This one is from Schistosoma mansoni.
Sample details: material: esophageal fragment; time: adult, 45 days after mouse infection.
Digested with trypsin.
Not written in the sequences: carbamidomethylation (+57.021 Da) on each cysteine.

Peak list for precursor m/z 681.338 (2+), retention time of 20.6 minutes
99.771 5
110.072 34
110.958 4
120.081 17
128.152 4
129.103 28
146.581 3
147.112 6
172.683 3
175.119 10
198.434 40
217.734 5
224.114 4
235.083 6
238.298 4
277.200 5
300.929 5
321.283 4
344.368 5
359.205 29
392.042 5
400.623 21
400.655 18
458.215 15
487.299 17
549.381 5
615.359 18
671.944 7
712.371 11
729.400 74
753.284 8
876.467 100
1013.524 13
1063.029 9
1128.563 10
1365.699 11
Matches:
* FSNHFNQKPSR (confidence 99%)
Modifications: none | Share of listed intensity explained: 57% | Cleavages seen: 7 of 10 | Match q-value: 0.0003 | Source protein: Putative arf gtpase-activating protein (A0A3Q0KTV1) | Position in protein: 396-406 | Taxon: Schistosoma mansoni | Precursor neutral mass: 1360.661 Da | Order taken from the database: F1-N3, P9-S10
Fragment annotation:
- 876.467: y7
- 729.400: y6
- 110.072: imm(H)
- 359.205: y3
- 615.359: y5
- 120.081: imm(F)
- 487.299: y4
- 1013.524: y8
- 712.371: y6-17
- 175.119: y1